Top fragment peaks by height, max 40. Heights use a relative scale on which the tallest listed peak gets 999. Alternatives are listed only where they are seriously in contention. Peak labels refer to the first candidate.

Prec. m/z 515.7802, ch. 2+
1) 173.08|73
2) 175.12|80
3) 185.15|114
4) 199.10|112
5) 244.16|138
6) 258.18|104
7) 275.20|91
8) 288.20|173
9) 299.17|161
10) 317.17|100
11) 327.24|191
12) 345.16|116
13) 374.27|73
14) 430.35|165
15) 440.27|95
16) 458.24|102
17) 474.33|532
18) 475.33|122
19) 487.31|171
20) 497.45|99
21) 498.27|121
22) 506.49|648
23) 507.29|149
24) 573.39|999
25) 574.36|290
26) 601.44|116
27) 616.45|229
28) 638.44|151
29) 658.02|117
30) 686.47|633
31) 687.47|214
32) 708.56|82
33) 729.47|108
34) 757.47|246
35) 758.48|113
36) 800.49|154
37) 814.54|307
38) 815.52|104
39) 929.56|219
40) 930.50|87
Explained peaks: 175.12 [y1+]; 288.20 [y2+]; 474.33 [y4+]; 573.39 [y5+]; 686.47 [y6+]; 757.47 [y7+]; 814.54 [y8+]; 929.56 [y9+]; 345.16 [b4+]; 458.24 [b5+]; 199.10 [b2-H2O+]; 327.24 [b4-H2O+]; 440.27 [b5-H2O+]; 317.17 [a4+]; 506.49 [precursor-H2O++]; 475.33 [y4+ 13C]; 574.36 [y5+ 13C]; 687.47 [y6+ 13C]; 758.48 [y7+ 13C]; 815.52 [y8+ 13C]; 930.50 [y9+ 13C]
Peptide: TN[Deamidated]GAIVGELR
Estimated probability: 98%
Close rivals: none found
Chemical formula: C43H75N13O16
Explained intensity: 69%
Bond coverage: 8 of 9
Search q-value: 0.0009
Order taken from the database: G7-E8

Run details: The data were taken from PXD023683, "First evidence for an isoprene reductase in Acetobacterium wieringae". Recorded for this sample: organism: enrichment culture (Acetobacterium wieringae and Comamonas sp.); material: cells; medium: H2/bicarbonate minimal medium; treatment: isoprene; time: 10 days. Enzymatic digestion was performed using trypsin. The instrument was Orbitrap Fusion Lumos, and the fragmentation method was HCD. Fragment m/z values are accurate only to about 0.5.